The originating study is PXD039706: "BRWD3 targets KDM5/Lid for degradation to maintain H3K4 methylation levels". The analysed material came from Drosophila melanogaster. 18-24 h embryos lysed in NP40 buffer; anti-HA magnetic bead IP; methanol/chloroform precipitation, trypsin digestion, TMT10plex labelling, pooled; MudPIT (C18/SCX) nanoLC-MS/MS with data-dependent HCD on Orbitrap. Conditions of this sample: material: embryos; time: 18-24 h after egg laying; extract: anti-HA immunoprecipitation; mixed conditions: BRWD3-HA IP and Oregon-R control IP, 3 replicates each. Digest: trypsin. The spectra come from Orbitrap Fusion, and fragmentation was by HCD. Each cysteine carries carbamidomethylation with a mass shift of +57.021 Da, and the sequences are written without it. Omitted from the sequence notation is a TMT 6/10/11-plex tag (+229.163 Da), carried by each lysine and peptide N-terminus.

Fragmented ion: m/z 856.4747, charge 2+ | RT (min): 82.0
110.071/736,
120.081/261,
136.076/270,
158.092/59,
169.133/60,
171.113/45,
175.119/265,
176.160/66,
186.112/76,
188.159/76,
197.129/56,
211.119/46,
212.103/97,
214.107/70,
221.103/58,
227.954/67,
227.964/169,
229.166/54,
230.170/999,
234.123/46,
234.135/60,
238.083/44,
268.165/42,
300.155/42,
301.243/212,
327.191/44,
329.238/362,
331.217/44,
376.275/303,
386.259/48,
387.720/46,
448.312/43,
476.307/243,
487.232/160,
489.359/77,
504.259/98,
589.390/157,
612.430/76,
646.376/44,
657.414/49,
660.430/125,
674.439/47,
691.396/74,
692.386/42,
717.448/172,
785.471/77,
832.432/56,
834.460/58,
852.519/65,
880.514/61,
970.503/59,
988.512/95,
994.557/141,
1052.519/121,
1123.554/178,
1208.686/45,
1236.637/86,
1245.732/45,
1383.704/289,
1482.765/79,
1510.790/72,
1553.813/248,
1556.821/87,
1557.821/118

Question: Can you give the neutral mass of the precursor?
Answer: Take the m/z, subtract 1.00728, multiply what remains by 2, and you get 1710.935 Da.

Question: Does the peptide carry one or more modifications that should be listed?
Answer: No, none to report.

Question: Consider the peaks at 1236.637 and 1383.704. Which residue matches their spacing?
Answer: With a residue mass of 147.068, phenylalanine (F) matches the gap of 147.067.

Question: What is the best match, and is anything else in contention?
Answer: {"VFLAGYNLTPTMR": "99%"}

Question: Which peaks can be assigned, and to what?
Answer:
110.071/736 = n/a,
120.081/261 = immonium F,
136.076/270 = immonium Y,
158.092/59 = y1-NH3,
169.133/60 = n/a,
171.113/45 = n/a,
175.119/265 = y1,
176.160/66 = n/a,
186.112/76 = n/a,
188.159/76 = n/a,
197.129/56 = n/a,
211.119/46 = n/a,
212.103/97 = n/a,
214.107/70 = n/a,
221.103/58 = n/a,
227.954/67 = n/a,
227.964/169 = n/a,
229.166/54 = n/a,
230.170/999 = tag ion,
234.123/46 = n/a,
234.135/60 = n/a,
238.083/44 = n/a,
268.165/42 = n/a,
300.155/42 = int. TPT,
301.243/212 = a1,
327.191/44 = n/a,
329.238/362 = b1,
331.217/44 = n/a,
376.275/303 = n/a,
386.259/48 = n/a,
387.720/46 = n/a,
448.312/43 = a2,
476.307/243 = b2,
487.232/160 = y4-NH3,
489.359/77 = n/a,
504.259/98 = y4,
589.390/157 = b3,
612.430/76 = n/a,
646.376/44 = n/a,
657.414/49 = n/a,
660.430/125 = b4,
674.439/47 = n/a,
691.396/74 = n/a,
692.386/42 = n/a,
717.448/172 = b5,
785.471/77 = n/a,
832.432/56 = y7,
834.460/58 = n/a,
852.519/65 = a6,
880.514/61 = b6,
970.503/59 = n/a,
988.512/95 = n/a,
994.557/141 = b7,
1052.519/121 = y9,
1123.554/178 = y10,
1208.686/45 = b9,
1236.637/86 = y11,
1245.732/45 = n/a,
1383.704/289 = y12,
1482.765/79 = n/a,
1510.790/72 = n/a,
1553.813/248 = n/a,
1556.821/87 = n/a,
1557.821/118 = n/a

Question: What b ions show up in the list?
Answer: b1, b2, b3, b4, b5, b6, b7 and b9.

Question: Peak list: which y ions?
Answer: y1, y4, y7, y9, y10, y11 and y12.